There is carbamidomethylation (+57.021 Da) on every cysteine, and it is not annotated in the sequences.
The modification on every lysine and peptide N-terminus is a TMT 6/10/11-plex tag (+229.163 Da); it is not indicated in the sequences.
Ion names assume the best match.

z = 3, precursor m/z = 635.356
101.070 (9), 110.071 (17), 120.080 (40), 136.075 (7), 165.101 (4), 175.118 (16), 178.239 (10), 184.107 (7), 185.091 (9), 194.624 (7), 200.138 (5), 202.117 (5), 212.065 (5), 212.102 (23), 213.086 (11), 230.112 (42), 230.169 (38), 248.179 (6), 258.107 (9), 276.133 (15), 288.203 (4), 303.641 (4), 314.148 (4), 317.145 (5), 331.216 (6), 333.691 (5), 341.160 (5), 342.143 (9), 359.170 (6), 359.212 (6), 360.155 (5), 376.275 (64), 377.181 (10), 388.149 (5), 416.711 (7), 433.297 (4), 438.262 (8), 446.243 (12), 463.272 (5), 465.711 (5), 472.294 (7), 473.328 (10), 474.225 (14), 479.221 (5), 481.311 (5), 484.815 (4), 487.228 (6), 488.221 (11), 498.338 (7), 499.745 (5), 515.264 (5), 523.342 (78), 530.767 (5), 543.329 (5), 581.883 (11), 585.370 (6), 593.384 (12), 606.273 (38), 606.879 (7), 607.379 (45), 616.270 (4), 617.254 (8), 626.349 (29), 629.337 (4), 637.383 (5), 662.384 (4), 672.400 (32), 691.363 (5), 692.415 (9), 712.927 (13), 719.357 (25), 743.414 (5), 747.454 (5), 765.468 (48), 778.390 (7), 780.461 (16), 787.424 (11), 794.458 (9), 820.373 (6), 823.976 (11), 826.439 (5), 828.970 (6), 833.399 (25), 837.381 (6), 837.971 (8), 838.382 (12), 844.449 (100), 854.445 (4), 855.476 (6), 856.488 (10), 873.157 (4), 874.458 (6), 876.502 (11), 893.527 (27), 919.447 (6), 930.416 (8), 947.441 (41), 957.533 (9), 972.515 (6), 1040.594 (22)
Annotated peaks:
230.112,y2
317.145,y3
359.212,b1
472.294,b2
543.329,b3
743.414,b5
856.488,b6
607.379,b7^2
712.927,b9^2
794.458,b10^2
837.971,b11^2
212.102,y2-18
213.086,y2-17
828.970,b11-18^2
331.216,a1
136.075,Y immonium
230.169,cleaved tag
Suggested sequence: ELAEAIKPNYSPN
Certainty: strong
Mods: only the fixed ones | Explained intensity: 18% | Backbone bonds with an ion: 9 of 12 | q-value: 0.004 | Species: Felis catus | Neutral mass: 1903.046 Da

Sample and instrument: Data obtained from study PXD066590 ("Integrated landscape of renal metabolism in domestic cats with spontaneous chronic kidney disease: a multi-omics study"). This one is from Felis catus. Peptides were generated by digestion with trypsin. The data come from Orbitrap Fusion Lumos.